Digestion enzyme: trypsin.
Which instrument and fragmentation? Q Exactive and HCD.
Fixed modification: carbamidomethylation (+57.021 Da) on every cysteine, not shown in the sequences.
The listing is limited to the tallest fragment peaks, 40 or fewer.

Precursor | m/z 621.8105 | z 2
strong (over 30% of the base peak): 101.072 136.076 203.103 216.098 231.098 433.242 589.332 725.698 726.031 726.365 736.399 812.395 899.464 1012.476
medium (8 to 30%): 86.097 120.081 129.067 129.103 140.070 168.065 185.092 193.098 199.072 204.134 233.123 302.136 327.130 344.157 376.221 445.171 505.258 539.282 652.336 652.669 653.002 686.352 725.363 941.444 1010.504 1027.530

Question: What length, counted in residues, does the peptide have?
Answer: 11 residues.

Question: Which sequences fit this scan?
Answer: TNQYFGVTQGK
Certainty: 0.99

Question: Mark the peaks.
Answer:
* 101.072 = immonium Q
* 120.081 = immonium F
* 129.103 = y(1)-H2O
* 136.076 = immonium Y
* 199.072 = b(2)-NH3
* 204.134 = y(2)
* 216.098 = b(2)
* 327.130 = b(3)-NH3
* 344.157 = b(3)
* 433.242 = y(4)
* 505.258 = y(9)-H2O^2+
* 589.332 = y(6)
* 736.399 = y(7)
* 899.464 = y(8)
* 1010.504 = y(9)-NH3
* 1027.530 = y(9)

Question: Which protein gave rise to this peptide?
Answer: RNA polymerase-associated protein RTF1 (RTF1, P53064), residues 308 to 318.

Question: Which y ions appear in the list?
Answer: y2, y4, y6, y7, y8 and y9.